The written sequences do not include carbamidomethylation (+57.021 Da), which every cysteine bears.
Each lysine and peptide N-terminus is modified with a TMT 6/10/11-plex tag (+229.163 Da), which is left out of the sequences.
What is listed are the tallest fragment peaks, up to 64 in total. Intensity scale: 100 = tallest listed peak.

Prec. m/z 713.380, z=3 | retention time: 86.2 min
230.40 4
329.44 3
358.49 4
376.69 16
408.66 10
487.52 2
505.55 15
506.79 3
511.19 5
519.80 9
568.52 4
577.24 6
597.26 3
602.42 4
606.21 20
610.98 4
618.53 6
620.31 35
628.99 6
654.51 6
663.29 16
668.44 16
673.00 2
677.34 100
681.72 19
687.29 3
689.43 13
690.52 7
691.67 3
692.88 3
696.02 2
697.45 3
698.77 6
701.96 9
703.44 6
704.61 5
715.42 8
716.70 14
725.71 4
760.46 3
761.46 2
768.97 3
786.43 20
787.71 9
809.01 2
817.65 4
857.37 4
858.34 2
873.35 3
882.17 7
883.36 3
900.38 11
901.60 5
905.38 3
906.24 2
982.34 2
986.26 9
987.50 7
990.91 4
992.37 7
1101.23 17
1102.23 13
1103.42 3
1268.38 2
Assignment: VSWSPAEDHNAPIEK
ID confidence: almost certain, 99%
Competing matches: none close
Mods: only the fixed ones; Theoretical neutral mass: 2137.1210 Da; Intensity explained: 23%; Taxon: Homo sapiens; Residues the ladder does not order: S2-W3, P5-A6, D8-H9, N10-A11, E14-K15
What each peak is: 505.55 = y2 | 602.42 = b3 | 618.53 = y3 | 689.43 = b4 | 690.52 = b4 13C | 697.45 = y4-H2O | 715.42 = y4 | 716.70 = y11-H2O^2+ or y11-NH3^2+ | 768.97 = y12^2+ | 786.43 = y5 or b5 | 817.65 = b13^2+ | 857.37 = b6 | 858.34 = b6 13C | 900.38 = y6 | 905.38 = y14^2+ | 986.26 = b7

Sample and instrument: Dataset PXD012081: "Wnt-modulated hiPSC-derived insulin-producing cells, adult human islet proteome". Taxonomy: Homo sapiens. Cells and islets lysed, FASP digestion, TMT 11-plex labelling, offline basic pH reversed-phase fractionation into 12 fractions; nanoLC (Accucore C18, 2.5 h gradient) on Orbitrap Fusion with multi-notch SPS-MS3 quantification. Conditions of this sample: run type: fraction series; material: hiPSC-derived pancreatic endocrine cells and adult pancreatic islets (mixed in TMT pool); extract: basic pH reversed-phase peptide fraction. The protease used was trypsin. Acquired on Orbitrap Fusion with CID. Fragment tolerance: 0.5 m/z.